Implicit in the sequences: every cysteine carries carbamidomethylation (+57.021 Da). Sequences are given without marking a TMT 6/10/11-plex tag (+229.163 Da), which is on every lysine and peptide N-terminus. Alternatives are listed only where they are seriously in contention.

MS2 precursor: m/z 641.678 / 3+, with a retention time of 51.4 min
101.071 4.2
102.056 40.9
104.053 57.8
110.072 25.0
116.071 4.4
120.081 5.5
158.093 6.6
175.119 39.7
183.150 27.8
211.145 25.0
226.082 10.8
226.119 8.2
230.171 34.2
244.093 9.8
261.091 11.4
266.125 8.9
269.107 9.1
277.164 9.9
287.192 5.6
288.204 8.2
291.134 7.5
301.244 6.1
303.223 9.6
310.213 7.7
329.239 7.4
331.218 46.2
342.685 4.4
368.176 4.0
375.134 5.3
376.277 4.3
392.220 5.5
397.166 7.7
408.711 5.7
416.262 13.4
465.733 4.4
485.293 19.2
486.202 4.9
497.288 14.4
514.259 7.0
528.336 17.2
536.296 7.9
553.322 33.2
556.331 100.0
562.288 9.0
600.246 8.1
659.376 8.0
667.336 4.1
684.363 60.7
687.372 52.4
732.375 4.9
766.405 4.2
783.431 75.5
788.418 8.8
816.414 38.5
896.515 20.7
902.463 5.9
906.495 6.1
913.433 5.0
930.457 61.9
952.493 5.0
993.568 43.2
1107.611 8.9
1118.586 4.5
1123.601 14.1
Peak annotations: imm Q at 101.07; imm E at 102.06; imm M at 104.05; imm H at 110.07; y1-NH3+ at 158.09; y1+ at 175.12; int(PL-CO) at 183.15; int(PL) at 211.15; int(EN-H2O) at 226.08; int(PGA) at 226.12; whole tag at 230.17; int(EN) at 244.09; int(ME) at 261.09; int(HQ) at 266.13; int(MH) at 269.11; y4++ at 277.16; y2+ at 288.20; a1+ at 303.22; int(PLV) at 310.21; b1+ at 331.22; y5++ at 342.69; int(VMH) at 368.18; int(MEN) at 375.13; y6++ at 392.22; int(MHQ) at 397.17; y3+ at 416.26; b3+ at 485.29; int(PGAME) at 486.20; y8++ at 497.29; a4+ at 528.34; y4-NH3+ at 536.30; y4+ at 553.32; b4+ at 556.33; int(PGAMEN) at 600.25; a5+ at 659.38; y5-NH3+ at 667.34; y5+ at 684.36; b5+ at 687.37; y6-NH3+ at 766.41; y6+ at 783.43; a6+ at 788.42; b6+ at 816.41; y7+ at 896.52; a7+ at 902.46; b7-NH3+ at 913.43; b7+ at 930.46; y8+ at 993.57; y9+ at 1107.61
Top hit: TPGAMENPLVMHQLR
P(correct): 99%
Order taken from the database: P2-G3

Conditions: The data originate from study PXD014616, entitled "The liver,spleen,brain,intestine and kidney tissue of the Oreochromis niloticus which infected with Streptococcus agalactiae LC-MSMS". The sample material stems from Oreochromis niloticus niloticus. The digesting enzyme was trypsin. Note that the data were acquired on Q Exactive with HCD fragmentation.